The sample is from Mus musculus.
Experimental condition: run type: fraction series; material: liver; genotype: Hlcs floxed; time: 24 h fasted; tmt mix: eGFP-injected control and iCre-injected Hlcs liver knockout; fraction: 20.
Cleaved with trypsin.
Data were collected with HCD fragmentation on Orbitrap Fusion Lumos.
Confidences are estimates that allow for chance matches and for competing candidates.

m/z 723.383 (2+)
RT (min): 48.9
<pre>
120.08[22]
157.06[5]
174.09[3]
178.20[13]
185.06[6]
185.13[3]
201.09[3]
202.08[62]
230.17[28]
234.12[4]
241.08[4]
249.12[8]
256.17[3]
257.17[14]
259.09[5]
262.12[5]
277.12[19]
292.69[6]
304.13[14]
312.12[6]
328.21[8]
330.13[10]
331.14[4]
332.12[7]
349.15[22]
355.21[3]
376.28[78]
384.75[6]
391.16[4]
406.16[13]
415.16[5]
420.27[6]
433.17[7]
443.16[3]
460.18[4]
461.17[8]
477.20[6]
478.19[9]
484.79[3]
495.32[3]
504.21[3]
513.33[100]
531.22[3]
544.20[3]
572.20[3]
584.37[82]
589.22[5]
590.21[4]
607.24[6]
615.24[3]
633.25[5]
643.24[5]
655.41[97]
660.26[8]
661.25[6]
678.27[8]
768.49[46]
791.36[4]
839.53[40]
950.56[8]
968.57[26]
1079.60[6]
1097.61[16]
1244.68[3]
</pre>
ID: SNFEEALAAHK(+229.16)
Confidence: near certain, 99%
Modifications: a TMT 6/10/11-plex tag on K11
Molecular formula: C61[13C]4H101N16[15N]O20
Share of listed intensity explained: 89%
Order taken from the database: S1-N2
Peak annotations: y2 = 513.33; y4 = 655.41; y3 = 584.37; y1 = 376.28; b2 = 202.08; y5 = 768.49; y6 = 839.53; intact tag = 230.17; y7 = 968.57; imm. F = 120.08; b3 = 349.15; int. FE = 277.12; y8 = 1097.61; int. FEE = 406.16; int. EEA = 330.13; b4 = 478.19; b4-17 = 461.17; int. FE-28 = 249.12; b6 = 678.27; y7-18 = 950.56; b6-18 = 660.26; b3-17 = 332.12; b5 = 607.24; y8-18 = 1079.60; y6^2+ = 420.27; y5^2+ = 384.75; int. FEEA = 477.20; int. EEA-18 = 312.12; b6-17 = 661.25; b2-17 = 185.06; b5-18 = 589.22; int. EE = 259.09; int. NF = 262.12; int. EE-18 = 241.08; b5-17 = 590.21; b4-18 = 460.18; b7 = 791.36; int. NFE = 391.16; int. NF-28 = 234.12; b3-18 = 331.14; y9 = 1244.68; y2-18 = 495.32; int. EA = 201.09; a2 = 174.09; int. ALA = 256.17; y7^2+ = 484.79; int. AL = 185.13